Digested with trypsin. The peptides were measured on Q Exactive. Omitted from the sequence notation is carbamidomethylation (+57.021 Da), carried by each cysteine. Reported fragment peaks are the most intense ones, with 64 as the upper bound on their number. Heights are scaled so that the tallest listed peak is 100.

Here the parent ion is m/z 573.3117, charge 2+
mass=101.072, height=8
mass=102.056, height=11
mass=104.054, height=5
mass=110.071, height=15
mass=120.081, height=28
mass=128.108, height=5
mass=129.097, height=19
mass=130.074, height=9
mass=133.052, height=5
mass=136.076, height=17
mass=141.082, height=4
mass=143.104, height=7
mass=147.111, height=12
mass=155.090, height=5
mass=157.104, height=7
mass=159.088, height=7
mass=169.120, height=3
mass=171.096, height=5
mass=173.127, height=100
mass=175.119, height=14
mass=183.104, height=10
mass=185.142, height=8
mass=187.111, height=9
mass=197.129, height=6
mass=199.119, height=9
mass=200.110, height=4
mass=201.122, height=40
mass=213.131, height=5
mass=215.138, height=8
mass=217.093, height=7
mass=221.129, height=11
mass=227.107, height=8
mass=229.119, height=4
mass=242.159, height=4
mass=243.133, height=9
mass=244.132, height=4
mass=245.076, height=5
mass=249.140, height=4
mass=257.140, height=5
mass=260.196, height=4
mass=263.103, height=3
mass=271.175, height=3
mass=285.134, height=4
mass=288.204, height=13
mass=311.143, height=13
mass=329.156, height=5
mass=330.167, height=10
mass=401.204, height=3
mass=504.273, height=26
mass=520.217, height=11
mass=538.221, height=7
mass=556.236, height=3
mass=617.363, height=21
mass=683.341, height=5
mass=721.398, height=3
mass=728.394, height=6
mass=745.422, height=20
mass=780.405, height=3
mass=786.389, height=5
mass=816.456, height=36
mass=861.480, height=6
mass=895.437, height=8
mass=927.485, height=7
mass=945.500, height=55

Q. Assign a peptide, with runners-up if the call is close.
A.
* SIEAQLSELR (very high, 99%)

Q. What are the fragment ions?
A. 101.072 is immonium Q, 102.056 is immonium E, 173.127 is a_2, 175.119 is y_1, 201.122 is b_2, 215.138 is internal-IE-CO, 243.133 is internal-IE, 271.175 is y_2-NH3, 288.204 is y_2, 330.167 is b_3, 401.204 is b_4, 504.273 is y_4, 617.363 is y_5, 728.394 is y_6-NH3, 745.422 is y_6, 816.456 is y_7, 927.485 is y_8-H2O, 945.500 is y_8

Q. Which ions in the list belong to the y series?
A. y1, y2, y4, y5, y6, y7 and y8.

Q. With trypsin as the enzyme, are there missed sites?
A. The peptide contains none.

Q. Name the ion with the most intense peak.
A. That peak, m/z 173.127, is a_2: the first 2 residues (SI), charge 1+, minus CO.

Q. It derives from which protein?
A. Keratin, type I cytoskeletal 13 (KRT13, P13646), residues 369 to 378.